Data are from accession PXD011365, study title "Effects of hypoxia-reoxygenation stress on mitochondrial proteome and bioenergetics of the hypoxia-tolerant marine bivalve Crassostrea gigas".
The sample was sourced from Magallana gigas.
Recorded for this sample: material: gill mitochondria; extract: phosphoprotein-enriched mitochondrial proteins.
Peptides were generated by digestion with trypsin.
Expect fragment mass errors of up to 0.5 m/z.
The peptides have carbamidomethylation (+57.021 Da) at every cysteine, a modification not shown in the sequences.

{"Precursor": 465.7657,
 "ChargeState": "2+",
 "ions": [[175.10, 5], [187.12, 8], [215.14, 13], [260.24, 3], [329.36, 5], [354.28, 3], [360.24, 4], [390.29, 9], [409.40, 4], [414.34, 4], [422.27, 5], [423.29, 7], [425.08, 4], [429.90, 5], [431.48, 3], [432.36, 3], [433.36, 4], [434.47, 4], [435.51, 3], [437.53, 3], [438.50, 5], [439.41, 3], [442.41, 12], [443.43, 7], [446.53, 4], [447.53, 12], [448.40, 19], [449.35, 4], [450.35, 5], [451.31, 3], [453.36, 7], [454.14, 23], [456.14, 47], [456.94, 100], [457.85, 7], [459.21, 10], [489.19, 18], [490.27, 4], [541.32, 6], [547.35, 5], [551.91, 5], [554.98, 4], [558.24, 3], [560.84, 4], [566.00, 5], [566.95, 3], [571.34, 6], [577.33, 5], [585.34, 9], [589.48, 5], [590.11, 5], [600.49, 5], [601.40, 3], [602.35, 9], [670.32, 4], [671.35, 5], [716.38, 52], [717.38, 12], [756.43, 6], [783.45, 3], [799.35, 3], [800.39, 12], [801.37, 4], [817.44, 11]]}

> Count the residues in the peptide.
8 residues long.

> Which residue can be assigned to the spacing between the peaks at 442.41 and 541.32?
It works out to 98.91, which fits valine (V) (residue mass 99.07).

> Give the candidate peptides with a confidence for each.
  ITNLVNEK, 99%

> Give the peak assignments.
390.29,y3
489.19,y4
602.35,y5
716.38,y6
817.44,y7
215.14,b2
442.41,b4
541.32,b5
585.34,y5-17
800.39,y7-17
187.12,a2
756.43,a7
456.94,precursor-18^2
490.27,y4 13C
717.38,y6 13C
801.37,y7-17 13C

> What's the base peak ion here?
Peak at m/z 456.94, assigned precursor-18^2: the whole peptide after loss of water.

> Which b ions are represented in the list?
b2, b4 and b5.

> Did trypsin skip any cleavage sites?
No.